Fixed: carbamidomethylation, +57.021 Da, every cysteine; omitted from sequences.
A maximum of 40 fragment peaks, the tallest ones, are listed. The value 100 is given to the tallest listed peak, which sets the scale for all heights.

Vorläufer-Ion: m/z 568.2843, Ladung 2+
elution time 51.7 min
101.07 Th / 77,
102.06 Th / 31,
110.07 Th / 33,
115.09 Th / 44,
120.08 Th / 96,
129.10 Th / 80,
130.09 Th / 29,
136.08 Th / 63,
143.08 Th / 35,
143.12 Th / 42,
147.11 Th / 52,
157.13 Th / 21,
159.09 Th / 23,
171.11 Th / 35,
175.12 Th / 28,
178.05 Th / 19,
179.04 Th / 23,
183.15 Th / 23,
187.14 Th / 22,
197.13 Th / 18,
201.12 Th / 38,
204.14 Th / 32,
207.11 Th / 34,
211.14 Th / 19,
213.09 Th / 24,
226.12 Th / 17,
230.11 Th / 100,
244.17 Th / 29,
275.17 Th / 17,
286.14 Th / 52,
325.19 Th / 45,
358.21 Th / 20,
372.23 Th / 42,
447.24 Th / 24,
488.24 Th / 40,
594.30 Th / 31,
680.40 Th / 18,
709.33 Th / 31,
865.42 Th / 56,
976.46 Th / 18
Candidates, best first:
  AAQGVDFGGWK (confident, 99%)
PTMs: none | Formula: C52H74N14O15 | Backbone bonds with an ion: 6 of 10 | Observed mass: 1134.554 Da | Order not shown by the fragments: G4-V5, G8-W10
Identified fragments:
ion	m/z
y(1)	147.11
y(4)	447.24
y(5)	594.30
y(6)	709.33
y(8)	865.42
b(2)	143.08
y(1)-H2O	129.10
y(1)-NH3	130.09
y(9)-H2O++	488.24
a(2)	115.09
Q immonium	101.07
F immonium	120.08
W immonium	159.09

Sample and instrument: Peptides were produced with trypsin as the protease. Fragmentation by HCD; spectra measured on Q Exactive.